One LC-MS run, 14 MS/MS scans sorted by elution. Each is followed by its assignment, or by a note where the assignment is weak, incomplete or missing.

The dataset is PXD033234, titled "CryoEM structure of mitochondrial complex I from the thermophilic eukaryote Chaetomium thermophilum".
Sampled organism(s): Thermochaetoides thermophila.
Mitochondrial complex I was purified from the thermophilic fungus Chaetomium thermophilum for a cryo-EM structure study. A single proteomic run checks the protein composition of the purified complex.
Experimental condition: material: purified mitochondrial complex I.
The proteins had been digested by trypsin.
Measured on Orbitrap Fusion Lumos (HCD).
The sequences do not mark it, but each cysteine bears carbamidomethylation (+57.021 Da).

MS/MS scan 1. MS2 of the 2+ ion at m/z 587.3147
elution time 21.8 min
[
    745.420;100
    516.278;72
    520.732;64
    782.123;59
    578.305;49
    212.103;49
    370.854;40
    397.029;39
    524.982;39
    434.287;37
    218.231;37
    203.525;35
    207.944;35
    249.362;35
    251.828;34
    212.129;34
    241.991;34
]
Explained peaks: nothing assigned
Interpretation: no reliable match

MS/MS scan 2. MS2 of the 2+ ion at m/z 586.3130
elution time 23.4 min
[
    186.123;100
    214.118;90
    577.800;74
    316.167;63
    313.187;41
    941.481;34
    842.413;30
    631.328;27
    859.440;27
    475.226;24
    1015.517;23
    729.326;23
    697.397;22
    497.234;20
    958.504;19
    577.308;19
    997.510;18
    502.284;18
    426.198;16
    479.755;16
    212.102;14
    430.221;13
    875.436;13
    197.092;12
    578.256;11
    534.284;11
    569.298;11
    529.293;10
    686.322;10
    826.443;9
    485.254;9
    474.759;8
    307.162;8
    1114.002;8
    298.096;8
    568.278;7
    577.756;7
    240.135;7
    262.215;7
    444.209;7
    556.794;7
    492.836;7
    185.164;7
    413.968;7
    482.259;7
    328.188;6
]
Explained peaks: 502.284 is y4 | 631.328 is y5 +E | 316.167 is y5^2 | 859.440 is y7 +LD | 430.221 is y7^2 | 958.504 is y8 +V | 479.755 is y8^2 | 529.293 is y9^2 +V | 214.118 is b2 +NV | 313.187 is b3 +V | 997.510 is b9 | 485.254 is y4-NH3 | 307.162 is y5-H2O^2 | 729.326 is y6-NH3 | 842.413 is y7-NH3 | 941.481 is y8-NH3 | 197.092 is b2-NH3 | 186.123 is a2 | 577.308 is prec-H2O^2 | 577.800 is prec-NH3^2 | 328.188 is internal-VLD
Interpretation: NVVLDENGRR (high)

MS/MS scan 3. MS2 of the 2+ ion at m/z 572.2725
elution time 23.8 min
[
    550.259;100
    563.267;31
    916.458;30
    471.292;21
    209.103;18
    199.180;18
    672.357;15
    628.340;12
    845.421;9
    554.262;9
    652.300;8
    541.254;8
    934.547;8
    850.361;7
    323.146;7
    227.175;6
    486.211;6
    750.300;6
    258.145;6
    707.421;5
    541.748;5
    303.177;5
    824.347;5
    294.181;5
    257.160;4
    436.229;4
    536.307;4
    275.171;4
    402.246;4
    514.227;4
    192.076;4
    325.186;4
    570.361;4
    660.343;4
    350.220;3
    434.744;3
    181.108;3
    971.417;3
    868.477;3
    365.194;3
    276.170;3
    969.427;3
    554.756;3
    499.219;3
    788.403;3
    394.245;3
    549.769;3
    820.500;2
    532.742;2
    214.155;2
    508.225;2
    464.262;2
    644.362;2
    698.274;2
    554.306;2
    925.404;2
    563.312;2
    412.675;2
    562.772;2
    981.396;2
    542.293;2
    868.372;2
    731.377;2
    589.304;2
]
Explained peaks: nothing assigned
Interpretation: no confident match

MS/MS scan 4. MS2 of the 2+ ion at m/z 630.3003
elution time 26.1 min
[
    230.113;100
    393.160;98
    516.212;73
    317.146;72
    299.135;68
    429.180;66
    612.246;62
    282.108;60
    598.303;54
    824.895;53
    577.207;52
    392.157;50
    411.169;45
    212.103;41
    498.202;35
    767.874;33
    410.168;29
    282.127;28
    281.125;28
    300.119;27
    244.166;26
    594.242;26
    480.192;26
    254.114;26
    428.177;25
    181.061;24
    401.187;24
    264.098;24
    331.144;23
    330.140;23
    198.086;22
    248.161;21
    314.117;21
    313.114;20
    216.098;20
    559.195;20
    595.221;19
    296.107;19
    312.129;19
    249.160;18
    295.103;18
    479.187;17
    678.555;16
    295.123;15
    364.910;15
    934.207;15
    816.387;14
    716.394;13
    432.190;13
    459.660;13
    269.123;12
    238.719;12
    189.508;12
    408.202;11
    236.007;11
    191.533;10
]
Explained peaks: nothing assigned
Interpretation: unknown

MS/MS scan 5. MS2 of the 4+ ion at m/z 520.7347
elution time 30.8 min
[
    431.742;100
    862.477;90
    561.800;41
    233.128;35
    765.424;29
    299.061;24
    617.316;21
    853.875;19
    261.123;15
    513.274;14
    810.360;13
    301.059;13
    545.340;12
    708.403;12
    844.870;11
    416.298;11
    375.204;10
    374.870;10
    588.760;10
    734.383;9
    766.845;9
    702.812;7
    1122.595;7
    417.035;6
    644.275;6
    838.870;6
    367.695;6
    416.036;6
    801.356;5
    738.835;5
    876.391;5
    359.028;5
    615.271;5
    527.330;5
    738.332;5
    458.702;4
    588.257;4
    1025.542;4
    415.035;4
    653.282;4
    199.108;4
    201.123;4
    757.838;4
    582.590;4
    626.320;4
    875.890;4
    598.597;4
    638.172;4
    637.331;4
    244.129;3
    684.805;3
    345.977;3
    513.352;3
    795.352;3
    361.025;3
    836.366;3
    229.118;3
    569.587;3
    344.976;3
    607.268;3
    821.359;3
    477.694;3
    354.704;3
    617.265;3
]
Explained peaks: nothing assigned
Interpretation: none found

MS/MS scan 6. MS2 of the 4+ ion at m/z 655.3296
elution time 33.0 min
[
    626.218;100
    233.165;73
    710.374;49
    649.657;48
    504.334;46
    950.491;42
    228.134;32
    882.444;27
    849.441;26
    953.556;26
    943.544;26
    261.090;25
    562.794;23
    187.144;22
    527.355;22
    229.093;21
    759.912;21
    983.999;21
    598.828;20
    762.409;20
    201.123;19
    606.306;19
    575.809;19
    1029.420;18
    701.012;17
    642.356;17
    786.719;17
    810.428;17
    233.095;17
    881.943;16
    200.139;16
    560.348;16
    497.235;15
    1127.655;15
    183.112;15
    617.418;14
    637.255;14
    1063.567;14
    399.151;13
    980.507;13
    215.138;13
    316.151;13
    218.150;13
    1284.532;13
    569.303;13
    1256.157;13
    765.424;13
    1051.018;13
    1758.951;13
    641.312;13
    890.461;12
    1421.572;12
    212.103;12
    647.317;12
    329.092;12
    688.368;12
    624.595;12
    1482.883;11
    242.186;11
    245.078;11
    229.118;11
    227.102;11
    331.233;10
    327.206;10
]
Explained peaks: 560.348 is y5 | 762.409 is y7 +SD | 849.441 is y8 +S | 950.491 is y9 +T | 1063.567 is y10 +I | 983.999 is y18^2 | 786.719 is y21^3 +NNY | 233.165 is a2
Interpretation: FINNYTEDSKTIEITSSDGVKTR (high)

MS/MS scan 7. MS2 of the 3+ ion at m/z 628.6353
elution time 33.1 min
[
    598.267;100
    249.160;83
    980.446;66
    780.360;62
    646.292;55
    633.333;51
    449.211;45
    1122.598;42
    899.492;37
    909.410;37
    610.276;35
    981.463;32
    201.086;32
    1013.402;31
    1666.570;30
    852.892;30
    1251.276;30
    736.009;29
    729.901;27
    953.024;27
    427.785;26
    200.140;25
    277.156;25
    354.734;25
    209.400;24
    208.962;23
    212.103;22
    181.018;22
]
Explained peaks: 633.333 is y7 | 780.360 is y8 +M[+15.9949] | 201.086 is b2 +EA | 646.292 is b12-NH3^2
Interpretation: EAEDIFRATAM[+15.9949]GAGATTR (low)

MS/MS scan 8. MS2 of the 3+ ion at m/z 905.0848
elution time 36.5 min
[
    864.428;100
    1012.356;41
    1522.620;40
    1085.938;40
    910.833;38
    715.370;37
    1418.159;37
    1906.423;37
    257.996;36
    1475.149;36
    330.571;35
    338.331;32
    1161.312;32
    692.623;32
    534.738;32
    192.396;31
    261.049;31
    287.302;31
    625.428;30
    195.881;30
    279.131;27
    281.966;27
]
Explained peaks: nothing assigned
Interpretation: no peptide assigned

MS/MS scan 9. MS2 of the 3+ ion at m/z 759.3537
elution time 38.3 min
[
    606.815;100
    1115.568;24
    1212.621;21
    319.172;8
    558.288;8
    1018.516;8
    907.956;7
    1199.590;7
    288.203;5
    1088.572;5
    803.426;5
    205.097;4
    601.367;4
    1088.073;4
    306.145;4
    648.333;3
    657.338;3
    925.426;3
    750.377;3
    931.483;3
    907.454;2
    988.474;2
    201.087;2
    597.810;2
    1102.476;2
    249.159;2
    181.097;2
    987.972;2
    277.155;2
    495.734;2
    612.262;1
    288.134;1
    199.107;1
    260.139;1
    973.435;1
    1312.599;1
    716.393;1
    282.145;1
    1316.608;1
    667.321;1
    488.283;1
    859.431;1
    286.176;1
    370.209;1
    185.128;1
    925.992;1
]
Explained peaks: 1312.599 is y11 | 925.426 is b16-H2O^2
Interpretation: GEVQQYKMPEGCFALEYAR (low)

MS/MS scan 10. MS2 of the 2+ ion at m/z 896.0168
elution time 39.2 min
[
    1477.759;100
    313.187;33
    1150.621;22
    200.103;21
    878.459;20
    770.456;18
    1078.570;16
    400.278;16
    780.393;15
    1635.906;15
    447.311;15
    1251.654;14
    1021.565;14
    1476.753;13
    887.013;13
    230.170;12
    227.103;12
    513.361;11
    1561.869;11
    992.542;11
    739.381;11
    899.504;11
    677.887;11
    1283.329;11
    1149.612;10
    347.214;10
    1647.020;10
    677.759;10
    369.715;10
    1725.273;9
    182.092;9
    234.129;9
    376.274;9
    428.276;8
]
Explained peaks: nothing assigned
Interpretation: no confident match
A peptide near this m/z would explain some peaks: QALPETASLVSSTELSR, 2+, precursor 894.97. Ions: 200.103 is b2 | 313.187 is b3 | 878.459 is y8 | 1078.570 is y10 | 1149.612 is y11 | 1476.753 is y14

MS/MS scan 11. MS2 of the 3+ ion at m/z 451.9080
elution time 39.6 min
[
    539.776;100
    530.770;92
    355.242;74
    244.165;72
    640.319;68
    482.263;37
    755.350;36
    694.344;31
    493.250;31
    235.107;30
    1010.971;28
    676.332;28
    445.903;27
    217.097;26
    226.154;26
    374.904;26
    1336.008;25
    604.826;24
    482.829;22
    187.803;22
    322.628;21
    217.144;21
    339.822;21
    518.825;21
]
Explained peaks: nothing assigned
Interpretation: not identified

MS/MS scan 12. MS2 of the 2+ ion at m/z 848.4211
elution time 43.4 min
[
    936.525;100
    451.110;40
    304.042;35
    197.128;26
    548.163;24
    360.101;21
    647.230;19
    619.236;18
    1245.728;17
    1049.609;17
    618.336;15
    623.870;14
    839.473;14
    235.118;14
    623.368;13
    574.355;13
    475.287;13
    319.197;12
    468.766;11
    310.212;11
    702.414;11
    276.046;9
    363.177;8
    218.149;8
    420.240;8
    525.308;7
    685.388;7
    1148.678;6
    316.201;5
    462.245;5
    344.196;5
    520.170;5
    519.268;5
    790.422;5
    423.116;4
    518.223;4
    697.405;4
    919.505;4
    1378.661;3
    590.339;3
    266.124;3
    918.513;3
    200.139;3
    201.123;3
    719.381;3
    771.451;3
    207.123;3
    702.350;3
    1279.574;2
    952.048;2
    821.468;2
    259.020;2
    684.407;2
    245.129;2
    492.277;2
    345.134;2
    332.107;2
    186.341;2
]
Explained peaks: nothing assigned
Interpretation: no reliable match

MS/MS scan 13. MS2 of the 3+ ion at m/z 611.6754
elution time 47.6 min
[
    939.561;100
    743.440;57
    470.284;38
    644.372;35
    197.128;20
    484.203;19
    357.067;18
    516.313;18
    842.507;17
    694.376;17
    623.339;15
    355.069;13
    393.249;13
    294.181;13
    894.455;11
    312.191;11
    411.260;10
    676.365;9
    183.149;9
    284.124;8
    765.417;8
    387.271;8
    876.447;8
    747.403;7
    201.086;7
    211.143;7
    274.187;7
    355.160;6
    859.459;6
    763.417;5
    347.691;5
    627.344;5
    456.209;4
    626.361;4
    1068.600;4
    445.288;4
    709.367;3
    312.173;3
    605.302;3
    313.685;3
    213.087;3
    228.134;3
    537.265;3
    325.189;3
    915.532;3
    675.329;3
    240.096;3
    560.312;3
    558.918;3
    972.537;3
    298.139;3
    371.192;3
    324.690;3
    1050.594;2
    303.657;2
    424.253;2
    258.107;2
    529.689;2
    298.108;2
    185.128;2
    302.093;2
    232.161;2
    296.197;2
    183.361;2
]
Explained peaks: nothing assigned
Interpretation: unknown

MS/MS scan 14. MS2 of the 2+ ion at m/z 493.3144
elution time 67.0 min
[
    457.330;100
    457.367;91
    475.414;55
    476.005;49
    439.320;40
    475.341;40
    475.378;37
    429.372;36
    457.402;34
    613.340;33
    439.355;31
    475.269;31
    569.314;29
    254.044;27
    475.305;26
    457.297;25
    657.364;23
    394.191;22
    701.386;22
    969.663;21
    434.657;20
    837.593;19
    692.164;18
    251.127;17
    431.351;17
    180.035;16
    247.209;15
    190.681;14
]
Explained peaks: nothing assigned
Interpretation: no confident match